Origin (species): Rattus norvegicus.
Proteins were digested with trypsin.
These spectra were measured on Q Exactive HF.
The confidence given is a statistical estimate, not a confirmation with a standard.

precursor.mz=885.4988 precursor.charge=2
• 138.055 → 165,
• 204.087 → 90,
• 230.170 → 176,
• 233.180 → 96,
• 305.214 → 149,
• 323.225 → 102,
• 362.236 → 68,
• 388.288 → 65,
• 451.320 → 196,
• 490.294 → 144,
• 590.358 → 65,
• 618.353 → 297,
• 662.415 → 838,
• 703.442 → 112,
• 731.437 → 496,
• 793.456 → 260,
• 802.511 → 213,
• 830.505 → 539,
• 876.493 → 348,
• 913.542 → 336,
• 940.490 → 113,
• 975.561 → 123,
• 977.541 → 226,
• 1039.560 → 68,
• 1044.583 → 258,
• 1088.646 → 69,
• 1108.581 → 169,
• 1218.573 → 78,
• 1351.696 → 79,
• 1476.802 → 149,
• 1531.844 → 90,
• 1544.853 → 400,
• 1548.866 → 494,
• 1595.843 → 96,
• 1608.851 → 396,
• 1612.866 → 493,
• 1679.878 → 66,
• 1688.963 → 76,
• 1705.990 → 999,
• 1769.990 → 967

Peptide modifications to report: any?
Yes. Modification list: a TMTpro tag on the N-terminus, oxidation on M6 and a TMTpro tag on K10.

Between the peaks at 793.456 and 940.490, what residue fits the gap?
The observed gap, 147.034, agrees with the residue mass of methionine (M) with oxidation, 147.035.

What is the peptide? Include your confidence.
(+304.21)-GQQLVM(+15.99)MPNK(+304.21) [high]

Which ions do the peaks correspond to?
- y1, 451.320
- y3, 662.415
- y4, 793.456
- y5, 940.490
- y6, 1039.560
- b1, 362.236
- b2, 490.294
- b3, 618.353
- b4, 731.437
- b5, 830.505
- b6, 977.541
- b7, 1108.581
- y6-CH4SO, 975.561
- y7-CH4SO, 1088.646
- b6-CH4SO, 913.542
- b7-CH4SO, 1044.583
- a3, 590.358
- a4, 703.442
- a5, 802.511
- parent-H2O++, 876.493
- parent, 1769.990
- tag ion, 305.214